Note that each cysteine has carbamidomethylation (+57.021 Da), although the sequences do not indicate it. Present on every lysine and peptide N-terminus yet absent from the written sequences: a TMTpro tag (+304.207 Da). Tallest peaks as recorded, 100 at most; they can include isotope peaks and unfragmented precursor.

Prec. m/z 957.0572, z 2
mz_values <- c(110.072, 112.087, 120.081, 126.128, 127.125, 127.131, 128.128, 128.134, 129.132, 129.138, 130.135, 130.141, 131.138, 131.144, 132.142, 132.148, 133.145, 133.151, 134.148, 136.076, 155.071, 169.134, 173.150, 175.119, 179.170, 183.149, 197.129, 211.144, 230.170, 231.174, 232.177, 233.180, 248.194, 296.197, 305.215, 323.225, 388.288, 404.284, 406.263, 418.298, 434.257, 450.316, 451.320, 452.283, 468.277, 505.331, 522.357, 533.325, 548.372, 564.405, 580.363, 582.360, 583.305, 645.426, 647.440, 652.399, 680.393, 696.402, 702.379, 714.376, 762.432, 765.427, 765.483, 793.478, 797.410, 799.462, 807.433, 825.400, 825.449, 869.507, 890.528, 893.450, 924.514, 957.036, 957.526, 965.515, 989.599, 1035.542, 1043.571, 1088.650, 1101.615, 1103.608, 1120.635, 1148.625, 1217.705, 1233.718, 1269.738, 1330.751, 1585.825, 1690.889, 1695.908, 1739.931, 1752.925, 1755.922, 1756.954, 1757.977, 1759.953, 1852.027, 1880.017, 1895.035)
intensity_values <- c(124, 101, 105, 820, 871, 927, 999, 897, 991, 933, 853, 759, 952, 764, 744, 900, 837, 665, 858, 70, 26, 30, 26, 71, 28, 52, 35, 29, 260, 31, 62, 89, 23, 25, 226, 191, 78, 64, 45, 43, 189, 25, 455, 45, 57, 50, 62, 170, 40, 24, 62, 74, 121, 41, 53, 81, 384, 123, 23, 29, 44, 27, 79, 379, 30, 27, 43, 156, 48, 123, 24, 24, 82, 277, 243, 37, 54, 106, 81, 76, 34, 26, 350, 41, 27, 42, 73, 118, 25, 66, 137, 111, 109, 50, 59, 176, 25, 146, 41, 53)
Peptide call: EVFLPVVENMK
Estimated confidence: confident
Close rivals: nothing close
Elemental formula: C76[13C]14H147N15[15N]4O23S
Calculated monoisotopic mass: 1912.0989 Da
Precursor mass error: +0.5 ppm
Neutral mass: 1912.100 Da
Peak identities: y1 +K (451.320), y2 +M (582.360), y3 +N (696.402), y4 +E (825.449), y5 +V (924.514), y7 +PV (1120.635), y8 +L (1233.718), b1 +E (434.257), b2 +V (533.325), b3 +F (680.393), b4 +L (793.478), b5 +P (890.528), b6 +V (989.599), b8 +VE (1217.705), y4-H2O (807.433), y7-NH3 (1103.608), a1 (406.263), a2 (505.331), a3 (652.399), a4 (765.483), internal PVV (296.197), F immonium (120.081), intact tag (305.215), reporter (126.128), reporter (127.125), reporter (127.131), reporter (128.128), reporter (128.134), reporter (129.132), reporter (129.138), reporter (130.135), reporter (130.141), reporter (131.138), reporter (131.144), reporter (132.142), reporter (132.148), reporter (133.145), reporter (133.151), reporter (134.148)

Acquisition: The biological source of the sample is Python bivittatus. The sample: material: heart ventricle tissue; mixed: pooled feeding timepoints (TMT multiplex). The digestion used trypsin. The experiment used Q Exactive HF-X as its mass spectrometer. The peak lists were processed by MaxQuant, which moves fragments of known charge to their 1+ m/z.